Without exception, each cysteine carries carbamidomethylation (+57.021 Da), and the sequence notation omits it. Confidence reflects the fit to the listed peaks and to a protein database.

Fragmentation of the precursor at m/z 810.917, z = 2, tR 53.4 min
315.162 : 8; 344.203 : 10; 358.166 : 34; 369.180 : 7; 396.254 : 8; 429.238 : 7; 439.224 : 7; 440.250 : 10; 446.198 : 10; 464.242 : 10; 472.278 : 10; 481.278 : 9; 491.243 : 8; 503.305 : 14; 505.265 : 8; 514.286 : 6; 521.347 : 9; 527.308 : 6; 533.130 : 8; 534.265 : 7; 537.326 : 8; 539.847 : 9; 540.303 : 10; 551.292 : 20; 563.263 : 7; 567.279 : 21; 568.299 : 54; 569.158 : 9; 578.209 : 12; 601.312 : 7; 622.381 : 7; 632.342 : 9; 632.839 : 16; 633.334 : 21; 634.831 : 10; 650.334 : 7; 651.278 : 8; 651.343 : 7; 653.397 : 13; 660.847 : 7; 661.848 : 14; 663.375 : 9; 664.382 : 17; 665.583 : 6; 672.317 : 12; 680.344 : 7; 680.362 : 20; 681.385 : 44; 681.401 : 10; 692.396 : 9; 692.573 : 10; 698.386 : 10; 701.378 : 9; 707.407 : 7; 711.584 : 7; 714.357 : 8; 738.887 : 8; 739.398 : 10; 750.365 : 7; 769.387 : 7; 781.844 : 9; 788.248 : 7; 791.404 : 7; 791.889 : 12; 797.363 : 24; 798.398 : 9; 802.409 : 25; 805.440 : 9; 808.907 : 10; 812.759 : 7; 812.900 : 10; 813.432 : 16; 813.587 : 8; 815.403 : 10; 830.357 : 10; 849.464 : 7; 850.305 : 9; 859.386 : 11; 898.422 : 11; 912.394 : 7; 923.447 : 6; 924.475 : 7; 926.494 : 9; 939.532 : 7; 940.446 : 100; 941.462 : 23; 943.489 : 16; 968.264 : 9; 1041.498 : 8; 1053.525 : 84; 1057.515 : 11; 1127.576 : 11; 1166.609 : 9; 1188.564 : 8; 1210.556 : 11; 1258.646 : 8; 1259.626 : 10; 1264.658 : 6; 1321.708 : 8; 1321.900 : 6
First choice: [+27.9949]-SGKGPILMELQTYR 65%; else anything else 35%
Annotated peaks: 940.45 [y7], 1053.53 [y8], 568.30 [b6], 681.39 [b7], 358.17 [b4], 802.41 [p-NH3²⁺], 941.46 [b9], 567.28 [y4], 680.36 [y5], 540.30 [a6], 1166.61 [y9], 632.34 [y10²⁺], 663.38 [b7-H2O], 396.25 [internal KGPI], 791.40 [y6-H2O], 660.85 [y11²⁺], 439.22 [y3], 923.45 [b9-H2O]

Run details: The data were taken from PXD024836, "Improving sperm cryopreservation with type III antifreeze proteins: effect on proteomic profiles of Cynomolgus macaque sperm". Sample details: organism: Macaca fascicularis; material: sperm. Digestion was done with trypsin. The measurements were made on timsTOF Pro.